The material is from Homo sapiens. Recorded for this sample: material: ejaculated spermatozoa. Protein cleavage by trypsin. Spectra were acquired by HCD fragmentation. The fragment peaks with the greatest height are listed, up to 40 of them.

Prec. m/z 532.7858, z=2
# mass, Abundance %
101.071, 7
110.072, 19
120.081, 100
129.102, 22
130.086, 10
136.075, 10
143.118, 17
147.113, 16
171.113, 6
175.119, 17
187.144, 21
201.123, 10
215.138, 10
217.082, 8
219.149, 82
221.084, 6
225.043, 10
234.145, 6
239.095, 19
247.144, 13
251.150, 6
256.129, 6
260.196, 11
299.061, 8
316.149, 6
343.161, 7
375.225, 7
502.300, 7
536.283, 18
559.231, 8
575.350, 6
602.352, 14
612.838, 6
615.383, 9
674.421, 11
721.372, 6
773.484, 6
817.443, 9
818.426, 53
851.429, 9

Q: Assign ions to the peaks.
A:
| m/z | ion |
|---|---|
| 147.113 | y1 +K |
| 260.196 | y2 +L |
| 375.225 | y3 +N[+0.9840] |
| 602.352 | y5 +VQ |
| 818.426 | y7 +SE |
| 247.144 | b2 +FV |
| 129.102 | y1-H2O |
| 130.086 | y1-NH3 |
| 219.149 | a2 |
| 217.082 | int(SE) |
| 316.149 | int(VSE) |
| 343.161 | int(VQN[+0.9840]) |
| 101.071 | Q immonium |
| 120.081 | F immonium |

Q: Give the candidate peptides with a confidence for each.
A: FVSEVQN[+0.9840]LK
Estimated probability: 95%
Other candidates: FVSEVQ[+0.9840]NLK, 5%

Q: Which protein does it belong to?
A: Protein FAM209B (FAM209B, Q5JX69), residues 126 to 134.

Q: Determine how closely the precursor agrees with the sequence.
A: m/z (calc) = 532.7848; error = +1.9 ppm.

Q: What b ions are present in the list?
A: b2.